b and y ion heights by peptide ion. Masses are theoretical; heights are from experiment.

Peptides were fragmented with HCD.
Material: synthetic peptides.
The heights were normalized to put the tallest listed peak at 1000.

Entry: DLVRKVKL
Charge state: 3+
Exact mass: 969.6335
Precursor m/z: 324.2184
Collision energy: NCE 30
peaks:
    (132.102,126) <y1>
    (229.118,63) <b2>
    (260.197,126) <y2>
    (322.234,95) <y5^2>
    (359.265,21) <y3>
    (371.769,1000) <y6^2>
    (420.277,42) <b7^2>
    (428.311,168) <y7^2>
    (487.360,32) <y4>
    (643.461,21) <y5>
    (711.451,11) <b6>
    (742.530,32) <y6>

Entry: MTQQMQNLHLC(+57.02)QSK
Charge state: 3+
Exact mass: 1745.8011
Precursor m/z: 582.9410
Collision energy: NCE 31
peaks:
    (147.113,800) <y1>
    (233.095,200) <b2>
    (234.145,460) <y2>
    (386.692,360) <y6^2>
    (500.256,380) <y8^2>
    (522.234,580) <y4>
    (564.285,460) <y9^2>
    (629.805,1000) <y10^2>
    (635.318,640) <y5>
    (693.834,620) <y11^2>
    (757.864,180) <y12^2>
    (772.377,700) <y6>
    (808.388,740) <y13^2>
    (999.504,180) <y8>
    (1258.603,160) <y10>

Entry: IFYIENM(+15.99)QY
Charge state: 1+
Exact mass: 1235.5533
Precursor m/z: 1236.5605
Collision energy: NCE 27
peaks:
    (261.160,520) <b2>
    (310.140,430) <y2>
    (424.223,1000) <b3>
    (457.175,520) <y3>
    (537.307,110) <b4>
    (571.218,520) <y4>
    (666.350,130) <b5>
    (780.393,160) <b6>
    (813.345,160) <y6>
    (927.428,220) <b7>